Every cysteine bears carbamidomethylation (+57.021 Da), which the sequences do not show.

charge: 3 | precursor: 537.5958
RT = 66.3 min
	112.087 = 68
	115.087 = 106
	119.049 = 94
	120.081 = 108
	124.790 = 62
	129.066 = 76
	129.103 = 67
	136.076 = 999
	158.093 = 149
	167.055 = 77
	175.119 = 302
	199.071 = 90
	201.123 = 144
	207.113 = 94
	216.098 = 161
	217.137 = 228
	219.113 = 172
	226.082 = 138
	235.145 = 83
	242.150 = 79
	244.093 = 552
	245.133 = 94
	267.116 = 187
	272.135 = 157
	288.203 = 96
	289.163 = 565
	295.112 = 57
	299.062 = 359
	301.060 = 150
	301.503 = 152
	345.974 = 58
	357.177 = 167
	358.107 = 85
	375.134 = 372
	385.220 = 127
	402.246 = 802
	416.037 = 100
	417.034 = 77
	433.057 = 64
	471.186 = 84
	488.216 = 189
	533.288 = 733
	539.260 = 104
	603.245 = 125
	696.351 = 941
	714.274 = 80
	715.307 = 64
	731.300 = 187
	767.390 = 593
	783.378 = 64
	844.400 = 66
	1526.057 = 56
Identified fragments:
- 175.12: y1
- 289.16: y3
- 402.25: y4
- 533.29: y5
- 696.35: y6
- 767.39: y7
- 244.09: b2
- 375.13: b3
- 488.22: b4
- 603.25: b5
- 731.30: b6
- 158.09: y1-NH3
- 272.14: y3-NH3
- 385.22: y4-NH3
- 226.08: b2-H2O
- 358.11: b3-NH3
- 714.27: b6-NH3
- 216.10: a2
- 217.14: ML-CO internal
- 242.15: QL internal
- 245.13: ML internal
- 267.12: YM-CO internal
- 295.11: YM internal
- 357.18: LDQ internal
- 112.09: Imm-R-NH3
- 136.08: Imm-Y
Peptide: NEMLDQLAYMLGGR, near certain, 99%
Modifications: none | Chemical formula: C68H111N19O22S2 | Theoretical neutral mass: 1609.7592 Da | Precursor error: +3.9 ppm | Explained intensity: 75% | Bonds covered: 11 of 13 | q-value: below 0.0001 | Neutral mass: 1609.766 Da | Order taken from the database: N1-E2

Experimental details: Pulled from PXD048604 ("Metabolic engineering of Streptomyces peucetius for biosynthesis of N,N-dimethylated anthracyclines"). Organism(s): Streptomyces peucetius subsp. caesius. Protease for the digest: trypsin. Instrument = Q Exactive HF; fragmentation = HCD.